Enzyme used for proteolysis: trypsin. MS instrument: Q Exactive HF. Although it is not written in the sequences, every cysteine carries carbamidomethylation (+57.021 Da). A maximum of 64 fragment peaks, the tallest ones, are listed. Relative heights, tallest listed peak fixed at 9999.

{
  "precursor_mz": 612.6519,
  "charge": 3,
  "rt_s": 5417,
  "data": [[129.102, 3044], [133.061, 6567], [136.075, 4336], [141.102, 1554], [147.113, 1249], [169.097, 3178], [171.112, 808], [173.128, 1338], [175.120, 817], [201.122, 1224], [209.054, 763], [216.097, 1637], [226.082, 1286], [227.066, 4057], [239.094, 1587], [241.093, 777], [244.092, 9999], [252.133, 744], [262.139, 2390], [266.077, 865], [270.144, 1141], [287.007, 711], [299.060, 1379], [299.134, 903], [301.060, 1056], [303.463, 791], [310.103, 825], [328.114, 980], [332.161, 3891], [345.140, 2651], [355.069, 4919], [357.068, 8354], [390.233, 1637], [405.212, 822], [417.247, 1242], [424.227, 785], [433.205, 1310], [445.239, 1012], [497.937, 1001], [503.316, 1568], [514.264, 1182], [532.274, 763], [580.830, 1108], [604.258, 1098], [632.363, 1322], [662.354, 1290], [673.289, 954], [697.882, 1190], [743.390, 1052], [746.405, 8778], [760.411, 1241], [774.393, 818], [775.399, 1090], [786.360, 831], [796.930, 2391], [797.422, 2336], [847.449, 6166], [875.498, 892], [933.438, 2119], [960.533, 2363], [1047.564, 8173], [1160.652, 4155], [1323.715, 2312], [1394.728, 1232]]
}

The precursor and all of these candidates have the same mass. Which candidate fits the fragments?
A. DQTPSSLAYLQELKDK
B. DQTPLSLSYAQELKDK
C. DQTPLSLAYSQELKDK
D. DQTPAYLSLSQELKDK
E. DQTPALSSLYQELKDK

Answer: D
Compare the matched b and y ions: 12 for A, 12 for B, 14 for C, 20 for D and 14 for E.

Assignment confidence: almost certain
Interpreted peaks: 129.102 [y1-18], 136.075 [immonium Y], 141.102 [int PA-28], 147.113 [y1], 169.097 [int PA], 173.128 [int LS-28], 201.122 [int LS], 216.097 [a2], 226.082 [b2-18], 227.066 [b2-17], 244.092 [b2], 252.133 [int TPA-18], 262.139 [y2], 270.144 [int TPA], 328.114 [b3-17], 332.161 [int PAY], 345.140 [b3], 390.233 [y3], 424.227 [y7^2], 433.205 [int TPAY], 497.937 [y13^3], 503.316 [y4], 532.274 [int PAYLS], 580.830 [y10^2], 632.363 [y5], 662.354 [y11^2], 697.882 [y12^2], 743.390 [y6-17], 746.405 [y13^2], 760.411 [y6], 796.930 [y14^2], 847.449 [y7], 960.533 [y8], 1047.564 [y9], 1160.652 [y10], 1323.715 [y11], 1394.728 [y12]